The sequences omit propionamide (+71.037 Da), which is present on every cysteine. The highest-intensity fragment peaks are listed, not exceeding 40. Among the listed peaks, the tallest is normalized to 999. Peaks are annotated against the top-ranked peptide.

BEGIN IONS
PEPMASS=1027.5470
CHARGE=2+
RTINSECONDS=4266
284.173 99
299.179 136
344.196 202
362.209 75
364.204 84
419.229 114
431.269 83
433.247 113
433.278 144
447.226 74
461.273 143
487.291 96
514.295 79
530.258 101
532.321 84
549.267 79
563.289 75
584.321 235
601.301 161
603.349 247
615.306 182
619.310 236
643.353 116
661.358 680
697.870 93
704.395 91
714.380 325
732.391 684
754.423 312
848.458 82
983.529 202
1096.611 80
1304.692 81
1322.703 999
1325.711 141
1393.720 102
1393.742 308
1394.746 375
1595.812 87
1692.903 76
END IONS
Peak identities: 284.173: y2, 584.321: y5, 754.423: y7, 983.529: y9, 1096.611: y10, 1322.703: y12, 1393.742: y13, 1692.903: y16, 362.209: b3, 461.273: b4, 532.321: b5, 661.358: b6, 732.391: b7, 1304.692: y12-H2O, 344.196: b3-H2O, 514.295: b5-H2O, 643.353: b6-H2O, 714.380: b7-H2O, 419.229: internal TFVA, 447.226: internal FVAE, 1394.746: y13 13C
Best hit: LTFVAEAPELTQGLSNVHK
Assignment confidence: confident
Mods: none
Molecular formula: C92H148N24O29
Calculated mass: 2053.0844 Da
Mass error: -2.4 ppm
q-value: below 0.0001
From protein: Nitric oxide synthase 1 (NOS1, P29475)
Location: 976-994
Observed mass: 2053.079 Da
Residues the ladder does not order: L1-F3, P8-E9, T11-Q12, G13-L14, S15-V17, H18-K19

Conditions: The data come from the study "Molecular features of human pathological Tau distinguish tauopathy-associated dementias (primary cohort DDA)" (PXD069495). The sample comes from Homo sapiens. Conditions of this sample: material: cerebral cortex; clinical group: chronic traumatic encephalopathy; extract: sarkosyl-insoluble fraction. Enzyme used for proteolysis: trypsin. Analysis was carried out on timsTOF Pro.